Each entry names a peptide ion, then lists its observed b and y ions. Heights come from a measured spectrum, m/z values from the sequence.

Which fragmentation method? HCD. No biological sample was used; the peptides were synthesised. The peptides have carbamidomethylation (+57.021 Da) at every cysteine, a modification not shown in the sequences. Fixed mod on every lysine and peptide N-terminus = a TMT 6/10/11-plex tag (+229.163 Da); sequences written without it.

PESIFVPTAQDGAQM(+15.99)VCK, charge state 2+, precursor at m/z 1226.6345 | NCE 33
376.276 130 y1
456.266 170 b2
536.306 170 y2
543.298 220 b3
635.375 80 y3
656.382 350 b4
775.879 20 y12++
782.410 30 y4
803.450 739 b5
902.518 999 b6
910.469 30 y5
981.506 10 y6
1038.527 120 y7
1100.619 20 b8
1153.554 30 y8
1171.656 30 b9
1281.613 20 y9
1299.715 20 b10
1414.742 60 b11
1453.698 10 y11
1550.750 150 y12
1649.819 20 y13
1670.859 10 b14
1796.887 10 y14

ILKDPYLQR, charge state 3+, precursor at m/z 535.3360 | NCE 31
175.119 80 y1
343.254 20 b1
407.302 10 b3++
464.815 999 b4++
513.342 20 b5++
594.873 80 b6++
631.377 30 y8++
651.415 60 b7++
676.378 440 y5
715.445 60 b8++

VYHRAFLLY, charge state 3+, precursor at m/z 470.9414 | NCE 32
182.081 260 y1
295.165 30 y2
329.239 20 b1
393.235 50 b4++
428.753 60 b5++
492.302 20 b2
502.287 579 b6++
558.829 999 b7++
615.371 300 b8++
629.361 10 b3
1003.568 20 b6
1116.652 40 b7

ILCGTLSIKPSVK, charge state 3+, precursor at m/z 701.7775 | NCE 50
343.254 999 b1
376.276 529 y1
456.338 410 b2
475.344 170 y2
508.847 20 y5++
562.376 170 y3
616.369 210 b3
659.429 639 y4
673.390 220 b4
774.438 380 b5
887.522 190 b6
974.554 190 b7
1016.687 30 y5
1087.638 30 b8

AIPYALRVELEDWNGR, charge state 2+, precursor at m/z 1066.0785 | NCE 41
175.119 180 y1
232.140 50 y2
301.207 999 b1
346.183 40 y3
414.291 450 b2
511.344 20 b3
532.263 519 y4
621.874 20 b9++
647.290 70 y5
674.407 70 b4
745.445 80 b5
776.332 20 y6
800.451 50 b12++
858.529 50 b6
889.416 30 y7
1014.630 10 b7
1018.459 10 y8
1117.527 20 y9
1599.894 20 b12

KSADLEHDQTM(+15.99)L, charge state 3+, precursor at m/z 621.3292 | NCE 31
279.137 363 y2
294.218 36 b1++
337.734 36 b2++
373.252 36 b3++
380.185 236 y3
430.766 490 b4++
487.308 73 b5++
551.829 636 b6++
587.428 18 b1
620.359 418 b7++
623.271 36 y5
677.872 999 b8++
741.901 436 b9++
760.329 18 y6
792.425 109 b10++
860.524 54 b4
1102.651 73 b6

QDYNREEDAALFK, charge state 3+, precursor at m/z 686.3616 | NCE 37
120.081 70 Imm-F
358.229 120 b1
376.276 400 y1
453.735 80 b5++
473.256 470 b2
518.256 60 b6++
523.344 529 y2
582.778 140 b7++
636.319 140 b3
636.428 270 y3
640.291 999 b8++
675.810 120 b9++
707.465 200 y4
711.328 240 b10++
750.362 130 b4
767.870 170 b11++
778.502 509 y5
792.915 330 y11++
841.405 80 b12++
850.428 160 y12++
893.529 120 y6
906.463 20 b5
1022.572 50 y7
1151.615 70 y8
1164.548 20 b7
1279.575 70 b8
1350.612 30 b9
1421.649 50 b10
1534.734 40 b11

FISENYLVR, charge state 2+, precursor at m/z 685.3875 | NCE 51
175.119 939 y1
274.187 110 y2
377.239 999 b1
387.271 60 y3
490.323 490 b2
550.335 40 y4
577.355 420 b3
664.378 60 y5
706.397 519 b4
820.440 310 b5
880.452 20 y7
983.504 10 b6
993.536 10 y8